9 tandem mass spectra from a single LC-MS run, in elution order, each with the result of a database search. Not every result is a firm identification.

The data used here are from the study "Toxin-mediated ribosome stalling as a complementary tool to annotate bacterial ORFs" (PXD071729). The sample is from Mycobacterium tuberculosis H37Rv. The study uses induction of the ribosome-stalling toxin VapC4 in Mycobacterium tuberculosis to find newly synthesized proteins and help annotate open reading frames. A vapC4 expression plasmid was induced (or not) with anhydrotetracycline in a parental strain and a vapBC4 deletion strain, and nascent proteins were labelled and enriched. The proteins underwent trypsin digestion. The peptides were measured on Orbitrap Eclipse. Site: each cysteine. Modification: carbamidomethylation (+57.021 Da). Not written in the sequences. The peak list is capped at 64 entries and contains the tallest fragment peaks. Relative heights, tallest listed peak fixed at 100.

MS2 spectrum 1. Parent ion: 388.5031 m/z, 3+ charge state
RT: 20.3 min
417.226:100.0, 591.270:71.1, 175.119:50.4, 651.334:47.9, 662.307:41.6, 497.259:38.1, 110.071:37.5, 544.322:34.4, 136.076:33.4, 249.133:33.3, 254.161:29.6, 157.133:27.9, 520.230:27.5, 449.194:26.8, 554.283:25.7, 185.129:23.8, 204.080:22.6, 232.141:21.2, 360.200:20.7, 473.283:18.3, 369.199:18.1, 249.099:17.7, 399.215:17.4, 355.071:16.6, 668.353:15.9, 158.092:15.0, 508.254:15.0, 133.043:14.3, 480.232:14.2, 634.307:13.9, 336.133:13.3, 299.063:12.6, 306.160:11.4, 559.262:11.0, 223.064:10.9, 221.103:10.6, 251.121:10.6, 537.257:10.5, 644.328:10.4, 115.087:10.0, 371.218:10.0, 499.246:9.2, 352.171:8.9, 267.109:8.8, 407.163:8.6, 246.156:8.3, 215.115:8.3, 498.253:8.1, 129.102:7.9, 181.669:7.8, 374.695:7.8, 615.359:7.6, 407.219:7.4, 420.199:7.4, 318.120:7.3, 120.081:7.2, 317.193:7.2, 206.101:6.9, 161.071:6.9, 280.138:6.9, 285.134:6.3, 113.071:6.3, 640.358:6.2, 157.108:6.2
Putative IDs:
#1 EHSAACTTMR [0.65]
#2 something else [0.35]
Precursor neutral mass: 1162.487 Da
What each peak is: {"y1+": 175.12, "Imm-H": 110.07, "y8++": 449.19, "b2-H2O+": 249.10, "y1-NH3+": 158.09, "y4+": 508.25, "Imm-C(cam)": 133.04, "b3-H2O+": 336.13, "y2+": 306.16, "b2+": 267.11, "b4-H2O+": 407.16, "y1-H2O+": 157.11}
Probably mixed in: RPYPPGQHGR [z=3] - y2+ 232.14, b2+ 254.16, y3+ 369.20, b3+ 417.23, y4+ 497.26, y5+ 554.28, y6+ 651.33, b6+ 668.35

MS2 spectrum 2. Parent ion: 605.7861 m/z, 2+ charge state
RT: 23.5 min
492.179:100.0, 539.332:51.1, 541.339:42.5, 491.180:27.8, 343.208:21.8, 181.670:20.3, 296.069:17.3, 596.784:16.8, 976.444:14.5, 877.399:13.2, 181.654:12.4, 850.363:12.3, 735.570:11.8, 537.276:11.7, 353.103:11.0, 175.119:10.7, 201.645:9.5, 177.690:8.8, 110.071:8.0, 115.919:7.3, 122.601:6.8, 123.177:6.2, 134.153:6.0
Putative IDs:
#1 HPVTSCADPAR [0.80]
#2 something else [0.20]
Precursor neutral mass: 1209.558 Da
What each peak is: {"y3+": 343.21, "prec-H2O++": 596.78, "y9+": 976.44, "y8+": 877.40, "b8-H2O+": 850.36, "y1+": 175.12, "Imm-H": 110.07}

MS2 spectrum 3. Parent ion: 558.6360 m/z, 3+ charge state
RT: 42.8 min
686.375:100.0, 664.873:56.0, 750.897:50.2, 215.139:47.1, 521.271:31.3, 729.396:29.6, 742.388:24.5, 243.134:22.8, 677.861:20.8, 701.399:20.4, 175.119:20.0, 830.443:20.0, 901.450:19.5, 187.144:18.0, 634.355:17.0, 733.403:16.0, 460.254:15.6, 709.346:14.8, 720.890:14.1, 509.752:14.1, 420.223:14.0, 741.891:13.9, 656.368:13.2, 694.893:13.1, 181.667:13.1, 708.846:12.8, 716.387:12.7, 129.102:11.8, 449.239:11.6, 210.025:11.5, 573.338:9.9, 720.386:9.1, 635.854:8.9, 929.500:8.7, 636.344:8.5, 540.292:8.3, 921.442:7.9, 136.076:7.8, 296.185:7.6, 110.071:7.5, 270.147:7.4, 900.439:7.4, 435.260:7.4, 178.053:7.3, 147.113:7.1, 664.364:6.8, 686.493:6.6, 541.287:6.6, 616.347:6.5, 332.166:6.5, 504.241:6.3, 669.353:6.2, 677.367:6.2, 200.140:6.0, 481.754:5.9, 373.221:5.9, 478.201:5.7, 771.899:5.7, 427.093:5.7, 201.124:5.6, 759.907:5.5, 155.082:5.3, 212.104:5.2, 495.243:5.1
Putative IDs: no peptide assigned
Precursor neutral mass: 1672.886 Da

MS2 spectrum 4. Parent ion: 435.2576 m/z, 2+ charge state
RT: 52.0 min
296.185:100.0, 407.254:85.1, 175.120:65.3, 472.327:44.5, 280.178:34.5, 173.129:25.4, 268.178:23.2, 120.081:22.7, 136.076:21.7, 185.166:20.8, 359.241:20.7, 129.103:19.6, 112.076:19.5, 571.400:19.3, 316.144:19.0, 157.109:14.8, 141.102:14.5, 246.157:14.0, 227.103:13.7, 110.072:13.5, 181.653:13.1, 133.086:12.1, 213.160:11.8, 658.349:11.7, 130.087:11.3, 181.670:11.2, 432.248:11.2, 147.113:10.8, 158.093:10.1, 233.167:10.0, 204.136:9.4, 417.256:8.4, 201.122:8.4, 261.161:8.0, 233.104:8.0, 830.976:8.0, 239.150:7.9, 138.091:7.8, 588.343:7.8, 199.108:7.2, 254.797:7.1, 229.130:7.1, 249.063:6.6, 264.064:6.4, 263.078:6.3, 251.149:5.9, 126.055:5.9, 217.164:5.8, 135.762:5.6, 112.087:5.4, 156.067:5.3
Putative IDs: no reliable match
Precursor neutral mass: 868.501 Da

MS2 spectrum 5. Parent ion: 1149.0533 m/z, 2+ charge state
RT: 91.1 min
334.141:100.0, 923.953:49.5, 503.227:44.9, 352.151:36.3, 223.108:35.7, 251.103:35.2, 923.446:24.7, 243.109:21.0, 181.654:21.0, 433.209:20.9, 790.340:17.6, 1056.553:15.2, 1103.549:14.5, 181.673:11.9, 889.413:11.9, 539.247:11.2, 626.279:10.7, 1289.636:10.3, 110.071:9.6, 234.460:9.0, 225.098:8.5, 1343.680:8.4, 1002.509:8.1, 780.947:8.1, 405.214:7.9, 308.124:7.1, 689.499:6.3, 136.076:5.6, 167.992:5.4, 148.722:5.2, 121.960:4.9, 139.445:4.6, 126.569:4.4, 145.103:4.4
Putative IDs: unknown
Precursor neutral mass: 2296.092 Da

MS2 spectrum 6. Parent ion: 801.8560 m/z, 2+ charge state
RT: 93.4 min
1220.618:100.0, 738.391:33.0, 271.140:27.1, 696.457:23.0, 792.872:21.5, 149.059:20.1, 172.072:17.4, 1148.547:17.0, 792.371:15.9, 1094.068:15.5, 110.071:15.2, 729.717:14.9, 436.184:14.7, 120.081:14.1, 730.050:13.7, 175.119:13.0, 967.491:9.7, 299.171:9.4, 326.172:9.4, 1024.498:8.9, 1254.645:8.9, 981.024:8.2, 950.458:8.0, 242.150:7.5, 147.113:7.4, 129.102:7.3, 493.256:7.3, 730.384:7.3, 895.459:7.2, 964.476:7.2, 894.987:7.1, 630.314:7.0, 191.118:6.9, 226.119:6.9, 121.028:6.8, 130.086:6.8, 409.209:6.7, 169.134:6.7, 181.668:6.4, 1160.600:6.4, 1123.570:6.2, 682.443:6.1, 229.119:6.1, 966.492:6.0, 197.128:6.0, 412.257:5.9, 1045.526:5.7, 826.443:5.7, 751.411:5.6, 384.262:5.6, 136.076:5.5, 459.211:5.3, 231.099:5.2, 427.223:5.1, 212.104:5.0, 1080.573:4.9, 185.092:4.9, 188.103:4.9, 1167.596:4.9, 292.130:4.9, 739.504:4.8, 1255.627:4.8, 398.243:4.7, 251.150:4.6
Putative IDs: no reliable match
Precursor neutral mass: 1601.697 Da

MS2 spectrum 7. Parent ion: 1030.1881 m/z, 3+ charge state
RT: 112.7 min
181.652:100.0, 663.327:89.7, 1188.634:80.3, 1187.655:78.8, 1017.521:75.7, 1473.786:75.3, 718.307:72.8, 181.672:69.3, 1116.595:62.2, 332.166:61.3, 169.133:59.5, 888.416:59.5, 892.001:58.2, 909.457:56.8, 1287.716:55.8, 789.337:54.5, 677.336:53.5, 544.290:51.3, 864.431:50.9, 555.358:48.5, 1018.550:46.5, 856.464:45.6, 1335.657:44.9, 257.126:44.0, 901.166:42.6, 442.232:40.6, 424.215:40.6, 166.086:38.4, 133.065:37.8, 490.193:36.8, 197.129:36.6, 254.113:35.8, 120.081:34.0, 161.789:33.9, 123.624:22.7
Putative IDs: unassigned
Precursor neutral mass: 3087.542 Da

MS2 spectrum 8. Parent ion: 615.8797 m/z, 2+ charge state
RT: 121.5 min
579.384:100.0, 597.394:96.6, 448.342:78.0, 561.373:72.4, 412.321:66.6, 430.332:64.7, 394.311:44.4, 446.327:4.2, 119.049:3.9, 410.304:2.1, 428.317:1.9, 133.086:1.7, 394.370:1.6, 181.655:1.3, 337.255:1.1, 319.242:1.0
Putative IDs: no reliable match
Precursor neutral mass: 1229.745 Da

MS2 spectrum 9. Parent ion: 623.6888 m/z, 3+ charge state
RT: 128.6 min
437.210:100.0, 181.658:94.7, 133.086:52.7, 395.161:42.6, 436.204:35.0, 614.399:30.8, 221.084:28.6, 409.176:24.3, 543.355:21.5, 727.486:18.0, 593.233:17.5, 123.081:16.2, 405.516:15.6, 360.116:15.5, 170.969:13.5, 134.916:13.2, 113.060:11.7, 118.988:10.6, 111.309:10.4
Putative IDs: not identified
Precursor neutral mass: 1868.045 Da